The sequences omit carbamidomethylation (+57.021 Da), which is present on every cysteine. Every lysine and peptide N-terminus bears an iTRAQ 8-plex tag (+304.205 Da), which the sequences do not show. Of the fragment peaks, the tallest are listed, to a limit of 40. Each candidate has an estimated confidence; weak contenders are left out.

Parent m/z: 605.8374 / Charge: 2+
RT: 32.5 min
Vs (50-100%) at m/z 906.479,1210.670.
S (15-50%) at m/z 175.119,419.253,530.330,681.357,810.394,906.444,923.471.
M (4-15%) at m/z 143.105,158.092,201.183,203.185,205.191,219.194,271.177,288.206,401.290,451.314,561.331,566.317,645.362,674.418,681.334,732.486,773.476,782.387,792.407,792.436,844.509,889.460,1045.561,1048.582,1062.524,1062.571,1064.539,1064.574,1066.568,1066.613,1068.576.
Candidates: {"NFDEILR": "99%"}
Mods: only the fixed ones
Formula: C47[13C]7H87N14[15N]O16
Theoretical neutral mass: 1209.6660 Da
Intensity explained: 55%
Stretches of unproven order: none
Marked peaks:
prec+: 1210.670
y4+: 530.330
b4+: 810.394
y1+: 175.119
b1+: 419.253
b5+: 923.471
b3+: 681.357
b5-NH3+: 906.444
y3+: 401.290
y2-NH3+: 271.177
y6+: 792.436
y1-NH3+: 158.092
y2+: 288.206
b2+: 566.317
y5+: 645.362

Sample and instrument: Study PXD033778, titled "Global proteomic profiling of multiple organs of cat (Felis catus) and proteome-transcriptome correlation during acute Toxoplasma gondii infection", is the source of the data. Species: Felis catus. Sample details: time: 7 days post-infection. Proteins were cut into peptides with trypsin. Run on TripleTOF 5600.